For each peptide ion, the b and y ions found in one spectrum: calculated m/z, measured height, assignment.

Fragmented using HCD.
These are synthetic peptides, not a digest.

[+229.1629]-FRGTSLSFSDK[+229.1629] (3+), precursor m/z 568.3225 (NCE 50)
267.173	15	b2²⁺
295.684	3	b3²⁺
346.208	5	b4²⁺
363.205	5	y4²⁺
376.276	100	y1
377.239	36	b1
389.724	16	b5²⁺
489.782	7	b7²⁺
491.303	48	y2
533.340	9	b2
563.316	1	b8²⁺
578.335	52	y3
590.361	2	b3
691.409	7	b4
725.403	14	y4
778.441	14	b5
812.435	9	y5
891.525	6	b6
925.519	3	y6
978.557	6	b7
1012.551	1	y7
1327.684	1	b10

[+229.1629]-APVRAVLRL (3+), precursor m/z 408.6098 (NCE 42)
132.102	3	y1
288.203	12	y2
301.207	100	b1
327.218	16	b4²⁺
362.737	11	b5²⁺
401.287	7	y3
412.271	15	b6²⁺
462.311	5	y8²⁺
468.813	7	b7²⁺
497.328	12	b3
500.355	7	y4
571.393	14	y5
653.430	2	b4

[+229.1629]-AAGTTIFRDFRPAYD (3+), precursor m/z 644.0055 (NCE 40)
134.045	6	y1
297.108	34	y2
301.207	28	b1
368.145	4	y3
372.244	17	b2
429.266	25	b3
465.198	29	y4
520.251	2	y8²⁺
524.311	14	b8²⁺
530.314	52	b4
581.825	66	b9²⁺
593.786	5	y9²⁺
621.299	8	y5
631.361	88	b5
650.328	4	y10²⁺
655.359	18	b10²⁺
733.409	3	b11²⁺
744.445	25	b6
751.375	4	y12²⁺
768.367	100	y6
779.886	5	y13²⁺
815.405	7	y14²⁺
883.394	22	y7
891.514	6	b7

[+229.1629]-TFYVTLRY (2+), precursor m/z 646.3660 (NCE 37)
182.081	9	y1
331.218	32	b1
338.182	12	y2
451.266	9	y3
478.286	41	b2
552.314	12	y4
555.829	29	b7²⁺
641.350	100	b3
651.382	18	y5
740.418	79	b4
814.446	26	y6
841.466	65	b5
954.550	21	b6
961.514	35	y7

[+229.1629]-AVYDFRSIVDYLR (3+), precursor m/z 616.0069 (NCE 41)
175.119	75	y1
288.203	6	y2
301.207	37	b1
400.276	40	b2
451.266	78	y3
491.271	7	b6²⁺
534.787	4	b7²⁺
563.339	20	b3
566.293	13	y4
584.827	87	y9²⁺
591.329	3	b8²⁺
665.362	20	y5
678.366	100	b4
698.377	39	b10²⁺
778.446	9	y6
779.909	2	b11²⁺
825.434	2	b5
836.451	3	b12²⁺
865.478	27	y7

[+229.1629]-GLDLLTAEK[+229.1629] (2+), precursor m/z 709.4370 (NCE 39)
287.192	22	b1
376.276	100	y1
400.276	11	b2
505.318	21	y2
515.303	67	b3
576.355	24	y3
628.387	38	b4
677.403	29	y4
741.471	15	b5
790.487	15	y5
903.571	19	y6
1018.598	12	y7
1042.598	16	b8

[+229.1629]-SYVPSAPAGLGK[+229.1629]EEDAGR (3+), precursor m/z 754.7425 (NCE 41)
175.119	21	y1
232.140	4	y2
303.178	91	y3
317.202	49	b1
418.204	11	y4
480.266	100	b2
517.277	2	y7²⁺
545.788	4	y8²⁺
547.247	9	y5
579.334	82	b3
602.330	2	y9²⁺
630.841	5	y10²⁺
666.359	2	y11²⁺
676.290	4	y6
714.886	24	y12²⁺
750.404	6	y13²⁺
763.419	16	b5
793.920	4	y14²⁺
834.456	14	b6
842.447	23	y15²⁺
891.981	2	y16²⁺
980.525	2	b15²⁺
1044.554	1	b17²⁺
1059.567	2	b9
1090.569	7	y8
1203.653	1	y9
1260.675	4	y10
1331.712	2	y11
1428.764	9	y12
1499.802	2	y13
1586.834	2	y14
1683.886	5	y15

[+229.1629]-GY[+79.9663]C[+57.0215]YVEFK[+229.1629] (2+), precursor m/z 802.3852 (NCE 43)
287.192	75	b1
376.276	98	y1
523.344	100	y2
530.221	51	b2
652.387	67	y3
690.252	70	b3
751.455	31	y4
853.315	77	b4
914.518	14	y5
952.384	41	b5
1074.549	12	y6
1081.426	44	b6
1228.495	8	b7

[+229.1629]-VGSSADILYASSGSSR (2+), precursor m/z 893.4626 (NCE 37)
175.119	29	y1
262.151	6	y2
329.239	41	b1
349.183	4	y3
386.260	17	b2
406.204	8	y4
473.292	15	b3
493.237	9	y5
560.324	14	b4
580.269	11	y6
631.361	9	b5
651.306	15	y7
746.388	100	b6
814.369	15	y8
859.472	42	b7
927.453	14	y9
972.556	35	b8
1040.537	53	y10
1135.620	10	b9
1155.564	8	y11
1206.657	6	b10
1226.601	6	y12
1293.689	2	b11
1313.633	7	y13
1400.665	6	y14
1457.687	28	y15
1611.806	7	b15

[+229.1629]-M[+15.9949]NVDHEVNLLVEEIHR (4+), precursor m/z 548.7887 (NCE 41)
156.593	4	y2²⁺
175.119	43	y1
213.135	2	y3²⁺
312.178	16	y2
342.177	1	y5²⁺
377.206	2	b1
421.705	45	b5²⁺
425.262	23	y3
486.226	100	b6²⁺
491.249	5	b2
535.761	49	b7²⁺
554.305	30	y4
590.317	4	b3
592.782	100	b8²⁺
649.324	26	b9²⁺
683.347	54	y5
705.344	24	b4
705.866	1	b10²⁺
782.416	41	y6
842.403	6	b5
895.500	7	y7
971.445	2	b6

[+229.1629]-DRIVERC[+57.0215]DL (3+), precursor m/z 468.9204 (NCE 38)
132.102	27	y1
247.129	14	y2
251.153	100	b2²⁺
307.695	7	b3²⁺
345.197	59	b1
357.229	23	b4²⁺
407.159	7	y3
421.750	59	b5²⁺
499.801	36	b6²⁺
501.298	5	b2
530.782	36	y8²⁺
563.261	27	y4
579.816	7	b7²⁺
692.303	57	y5
791.372	55	y6
842.493	5	b5
904.456	16	y7

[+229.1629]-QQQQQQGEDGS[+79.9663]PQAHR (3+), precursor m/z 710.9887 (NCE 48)
175.119	69	y1
304.667	4	y5²⁺
312.178	26	y2
358.229	100	b1
383.215	28	y3
486.287	99	b2
511.274	14	y4
608.326	43	y5
614.346	61	b3
742.405	30	b4
870.463	8	b5

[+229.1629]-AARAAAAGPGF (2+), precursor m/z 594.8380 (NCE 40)
166.086	12	y1
223.108	16	y2
301.207	17	b1
320.160	100	y3
335.714	10	b5²⁺
371.232	25	b6²⁺
372.244	13	b2
377.182	35	y4
406.751	23	b7²⁺
435.261	57	b8²⁺
448.219	4	y5
483.788	24	b9²⁺
512.298	26	b10²⁺
519.256	3	y6
528.346	7	b3
599.383	4	b4
670.420	10	b5
741.457	20	b6
812.494	18	b7
817.432	4	y9
869.515	48	b8
888.469	12	y10
1023.590	4	b10